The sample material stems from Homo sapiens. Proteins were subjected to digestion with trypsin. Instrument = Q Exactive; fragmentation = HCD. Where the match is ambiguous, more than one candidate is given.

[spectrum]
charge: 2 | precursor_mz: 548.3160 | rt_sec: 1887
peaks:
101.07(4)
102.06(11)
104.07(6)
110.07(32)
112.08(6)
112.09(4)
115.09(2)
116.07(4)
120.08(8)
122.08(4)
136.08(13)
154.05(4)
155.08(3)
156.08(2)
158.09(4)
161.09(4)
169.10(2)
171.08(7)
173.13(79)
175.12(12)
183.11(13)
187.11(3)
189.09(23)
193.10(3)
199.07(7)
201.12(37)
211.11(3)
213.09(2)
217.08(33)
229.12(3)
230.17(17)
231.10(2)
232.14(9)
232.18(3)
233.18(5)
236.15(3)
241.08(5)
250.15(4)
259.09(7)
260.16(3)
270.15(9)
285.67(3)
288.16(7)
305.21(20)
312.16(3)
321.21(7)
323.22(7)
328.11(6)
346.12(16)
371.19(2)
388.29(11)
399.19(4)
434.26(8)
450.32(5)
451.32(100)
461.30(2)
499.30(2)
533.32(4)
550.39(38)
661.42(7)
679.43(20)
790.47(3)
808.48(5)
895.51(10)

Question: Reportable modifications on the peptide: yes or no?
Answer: Yes, report a TMTpro tag on K7.

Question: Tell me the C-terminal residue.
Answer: Lysine, i.e. K.

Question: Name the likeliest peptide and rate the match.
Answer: SLSEEVK(tmtpro)
Estimated probability: 0.99
Not ruled out: -

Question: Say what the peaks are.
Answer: 102.06 immonium E, 173.13 a2, 183.11 b2-H2O, 189.09 internal SE-CO, 199.07 internal SE-H2O, 201.12 b2, 211.11 internal EV-H2O, 217.08 internal SE, 229.12 internal EV, 231.10 internal EE-CO, 241.08 internal EE-H2O, 259.09 internal EE, 260.16 a3, 270.15 b3-H2O, 288.16 b3, 305.21 tag ion, 328.11 internal SEE-H2O, 346.12 internal SEE, 399.19 b4-H2O, 451.32 y1, 550.39 y2, 661.42 y3-H2O, 679.43 y3, 790.47 y4-H2O, 808.48 y4, 895.51 y5

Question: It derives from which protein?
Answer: Methylmalonyl-CoA epimerase, mitochondrial (MCEE, Q96PE7), residues 144 to 150.

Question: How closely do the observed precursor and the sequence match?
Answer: Expected m/z 548.3145; deviation +2.8 ppm.